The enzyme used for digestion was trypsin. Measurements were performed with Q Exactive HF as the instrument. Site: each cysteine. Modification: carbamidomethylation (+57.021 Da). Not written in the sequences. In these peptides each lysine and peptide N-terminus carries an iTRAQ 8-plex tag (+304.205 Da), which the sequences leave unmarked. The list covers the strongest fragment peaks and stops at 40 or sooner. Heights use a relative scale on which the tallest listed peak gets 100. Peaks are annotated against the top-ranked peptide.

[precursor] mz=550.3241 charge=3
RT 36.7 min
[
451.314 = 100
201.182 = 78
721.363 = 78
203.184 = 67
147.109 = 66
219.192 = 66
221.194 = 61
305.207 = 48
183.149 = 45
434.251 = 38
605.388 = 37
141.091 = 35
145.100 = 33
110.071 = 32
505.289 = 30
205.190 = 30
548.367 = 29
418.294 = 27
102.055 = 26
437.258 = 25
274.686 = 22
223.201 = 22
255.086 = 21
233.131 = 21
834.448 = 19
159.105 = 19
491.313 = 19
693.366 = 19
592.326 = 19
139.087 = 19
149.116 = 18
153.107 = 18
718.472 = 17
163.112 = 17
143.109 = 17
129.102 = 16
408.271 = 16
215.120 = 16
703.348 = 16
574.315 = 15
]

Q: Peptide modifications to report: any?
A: No, none to report.

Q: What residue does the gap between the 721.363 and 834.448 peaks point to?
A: The residue mass of leucine or isoleucine (L/I) is 113.084, which matches the gap of 113.085.

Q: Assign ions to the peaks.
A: [(451.31, "y1"), (548.37, "y2"), (274.69, "y2²⁺"), (605.39, "y3"), (718.47, "y4"), (408.27, "y5²⁺"), (434.25, "b1"), (505.29, "b2"), (592.33, "b3"), (721.36, "b4"), (834.45, "b5"), (574.32, "b3-H2O"), (703.35, "b4-H2O"), (693.37, "a4"), (102.06, "imm E")]

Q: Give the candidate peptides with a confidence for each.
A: EASEIPLGPK
Match confidence: secure
Could also be: none close

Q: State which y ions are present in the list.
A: y1, y2, y3, y4 and y5.

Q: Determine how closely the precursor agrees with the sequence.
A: The error is -9.2 ppm, given a calculated m/z of 550.3292.